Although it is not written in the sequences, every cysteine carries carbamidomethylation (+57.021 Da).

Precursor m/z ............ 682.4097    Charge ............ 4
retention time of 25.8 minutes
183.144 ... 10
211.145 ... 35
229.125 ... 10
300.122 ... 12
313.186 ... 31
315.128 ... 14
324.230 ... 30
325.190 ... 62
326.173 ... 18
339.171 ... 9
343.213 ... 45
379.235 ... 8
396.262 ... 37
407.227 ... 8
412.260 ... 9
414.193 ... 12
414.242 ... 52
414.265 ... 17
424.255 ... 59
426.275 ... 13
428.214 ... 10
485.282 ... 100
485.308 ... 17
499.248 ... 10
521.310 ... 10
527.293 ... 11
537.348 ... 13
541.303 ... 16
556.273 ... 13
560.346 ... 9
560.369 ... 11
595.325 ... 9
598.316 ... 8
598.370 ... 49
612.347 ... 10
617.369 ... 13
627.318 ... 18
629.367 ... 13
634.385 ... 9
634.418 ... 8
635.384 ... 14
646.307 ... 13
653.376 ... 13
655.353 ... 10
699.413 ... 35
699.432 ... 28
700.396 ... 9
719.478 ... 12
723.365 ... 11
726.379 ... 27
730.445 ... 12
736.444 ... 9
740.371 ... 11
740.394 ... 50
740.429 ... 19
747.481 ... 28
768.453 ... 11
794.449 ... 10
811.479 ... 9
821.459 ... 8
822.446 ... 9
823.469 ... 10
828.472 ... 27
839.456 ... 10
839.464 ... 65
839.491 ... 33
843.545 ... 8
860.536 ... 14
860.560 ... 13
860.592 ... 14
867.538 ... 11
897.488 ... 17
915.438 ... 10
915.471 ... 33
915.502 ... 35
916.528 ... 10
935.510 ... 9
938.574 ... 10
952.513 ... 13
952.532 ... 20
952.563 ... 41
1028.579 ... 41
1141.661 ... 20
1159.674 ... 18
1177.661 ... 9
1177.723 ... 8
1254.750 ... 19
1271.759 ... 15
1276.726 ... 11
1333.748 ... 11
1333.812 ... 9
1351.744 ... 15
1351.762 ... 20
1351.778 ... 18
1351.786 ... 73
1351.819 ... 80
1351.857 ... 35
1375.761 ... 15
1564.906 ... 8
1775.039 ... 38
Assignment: LAQIDAQVIPLNVPLLISETLAAPAR
Reliability: 99%
Chemical formula: C124H212N32O36 | Calculated monoisotopic mass: 2725.5742 Da | Mass error: +13.0 ppm | Explained intensity: 52% | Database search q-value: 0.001 | Organism: Pseudomonas syringae | Order not shown by the fragments: L1-A2, P24-R26
Ion assignments:
* 211.145 = int IP
* 313.186 = b(3)
* 315.128 = int DAQ
* 324.230 = int IPL
* 325.190 = int PLN
* 343.213 = y(3)
* 414.242 = y(4)
* 424.255 = int PLNV
* 426.275 = b(4)
* 428.214 = int AQID
* 485.282 = y(5)
* 521.310 = int PLNVP
* 541.303 = b(5)
* 598.370 = y(6)
* 612.347 = b(6)
* 699.413 = y(7)
* 723.365 = b(7)-NH3
* 740.394 = b(7)
* 821.459 = b(8)-H2O
* 822.446 = b(8)-NH3
* 828.472 = y(8)
* 839.464 = b(8)
* 839.491 = y(16)++
* 897.488 = y(9)-H2O
* 915.502 = y(9)
* 935.510 = b(9)-NH3
* 952.532 = b(9)
* 1028.579 = y(10)
* 1141.661 = y(11)
* 1254.750 = y(12)
* 1271.759 = y(24)++
* 1276.726 = b(12)
* 1351.786 = y(13)
* 1564.906 = y(15)
* 1775.039 = y(17)

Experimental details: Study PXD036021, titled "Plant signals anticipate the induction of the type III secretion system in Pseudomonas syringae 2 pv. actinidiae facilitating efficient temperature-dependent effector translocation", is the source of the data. The sample comes from Pseudomonas syringae. Protein digestion was performed with trypsin. Instrument | TripleTOF 5600.